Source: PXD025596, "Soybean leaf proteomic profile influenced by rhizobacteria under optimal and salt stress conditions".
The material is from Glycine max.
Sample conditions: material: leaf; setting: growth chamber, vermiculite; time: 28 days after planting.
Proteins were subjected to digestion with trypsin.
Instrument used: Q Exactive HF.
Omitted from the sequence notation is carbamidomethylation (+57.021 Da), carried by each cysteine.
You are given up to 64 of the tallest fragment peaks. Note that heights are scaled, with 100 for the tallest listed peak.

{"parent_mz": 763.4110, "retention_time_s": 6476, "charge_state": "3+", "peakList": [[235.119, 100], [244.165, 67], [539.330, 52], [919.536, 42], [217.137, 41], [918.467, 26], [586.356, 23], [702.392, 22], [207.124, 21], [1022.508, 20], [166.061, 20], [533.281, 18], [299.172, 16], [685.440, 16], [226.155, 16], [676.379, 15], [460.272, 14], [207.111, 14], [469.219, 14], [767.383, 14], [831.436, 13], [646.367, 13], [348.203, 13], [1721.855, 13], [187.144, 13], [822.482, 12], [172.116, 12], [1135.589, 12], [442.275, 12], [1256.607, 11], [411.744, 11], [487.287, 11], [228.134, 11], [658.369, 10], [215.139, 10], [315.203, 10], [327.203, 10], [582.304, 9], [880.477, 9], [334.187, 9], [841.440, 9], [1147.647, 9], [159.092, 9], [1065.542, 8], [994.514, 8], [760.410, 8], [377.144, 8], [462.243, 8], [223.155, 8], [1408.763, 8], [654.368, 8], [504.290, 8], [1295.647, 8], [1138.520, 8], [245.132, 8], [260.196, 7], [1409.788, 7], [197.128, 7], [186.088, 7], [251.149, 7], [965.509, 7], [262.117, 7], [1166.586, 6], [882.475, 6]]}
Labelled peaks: y2 +PK = 244.165, y3 +A = 315.203, y5 +AT = 487.287, y6 +V = 586.356, y8 +HV = 822.482, y8^2 = 411.744, y9 +P = 919.536, y9^2 = 460.272, y11 +DL = 1147.647, y13 +NF = 1408.763, b4 = 469.219, b5 +I = 582.304, b7 +NA = 767.383, b9 +IN = 994.514, b11 +FD = 1256.607, y2-H2O = 226.155, a2 = 207.111, int(INA) = 299.172, int(PHV) = 334.187, int(PHI) = 348.203, int(NFD) = 377.144, int(PHIN) = 462.243, int(PHVVA) = 504.290, int(PHINA) = 533.281, int(PHINAI) = 646.367
Best match: AYPHINAINFDLPHVVATAPK, 0.99
Modified residues: none
Chemical formula: C107H162N28O28
Error: -0.1 ppm
Explained intensity: 39%
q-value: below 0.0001
Measured neutral mass: 2287.211 Da
Order not fixed by the main ion series: A1-H4, N6-A7, H14-V15, A17-T18, P20-K21